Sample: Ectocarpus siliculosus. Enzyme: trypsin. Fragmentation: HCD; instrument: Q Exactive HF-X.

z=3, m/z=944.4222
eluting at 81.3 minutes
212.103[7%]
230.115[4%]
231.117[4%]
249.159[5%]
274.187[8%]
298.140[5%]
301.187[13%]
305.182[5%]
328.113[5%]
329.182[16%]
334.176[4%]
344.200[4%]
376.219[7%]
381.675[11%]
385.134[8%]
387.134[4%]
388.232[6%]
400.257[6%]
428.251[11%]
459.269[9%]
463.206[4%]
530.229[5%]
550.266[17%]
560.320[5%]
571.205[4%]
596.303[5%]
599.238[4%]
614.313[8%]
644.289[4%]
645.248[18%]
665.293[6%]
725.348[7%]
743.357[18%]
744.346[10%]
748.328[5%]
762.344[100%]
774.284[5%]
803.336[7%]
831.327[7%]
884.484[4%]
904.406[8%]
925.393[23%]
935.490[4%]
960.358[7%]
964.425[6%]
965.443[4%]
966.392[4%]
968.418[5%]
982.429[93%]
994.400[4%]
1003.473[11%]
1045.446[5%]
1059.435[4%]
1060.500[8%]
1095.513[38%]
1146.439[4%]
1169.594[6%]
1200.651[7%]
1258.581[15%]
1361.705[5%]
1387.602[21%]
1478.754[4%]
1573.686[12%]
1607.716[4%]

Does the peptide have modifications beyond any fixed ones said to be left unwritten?
Yes, the peptide has propionamide on C22.

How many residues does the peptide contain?
The peptide is 26 residues long.

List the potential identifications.
ATGVVGEEPYGPDDWYLGYPDC[Propionamide]AGTK
Reliability: good
Not ruled out: none close

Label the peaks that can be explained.
b3-H2O (212.103) | b3 (230.115) | a4 (301.187) | y3 (305.182) | internal PDD (328.113) | b4 (329.182) | internal YLG (334.176) | y4 (376.219) | y7^2 (381.675) | internal GPDD (385.134) | internal PDC[Propionamide] (387.134) | a5 (400.257) | b5 (428.251) | y8^2 (463.206) | y5 (550.266) | b7-H2O (596.303) | b7 (614.313) | internal PYGPDD (645.248) | y6 (665.293) | b8-H2O (725.348) | b8 (743.357) | y7 (762.344) | y9-H2O (964.425) | y9 (982.429) | b10 (1003.473) | b11 (1060.500) | y10 (1095.513) | y11 (1258.581) | b14 (1387.602) | b15 (1573.686)

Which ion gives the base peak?
Peak at m/z 762.344, assigned y7: the last 7 residues (PDCAGTK), charge 1+.

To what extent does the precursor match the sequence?
We calculate m/z 944.4217, so the error is +0.5 ppm.

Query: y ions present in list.
y3, y4, y5, y6, y7, y8, y9, y10 and y11.

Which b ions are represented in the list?
b3, b4, b5, b7, b8, b10, b11, b14 and b15.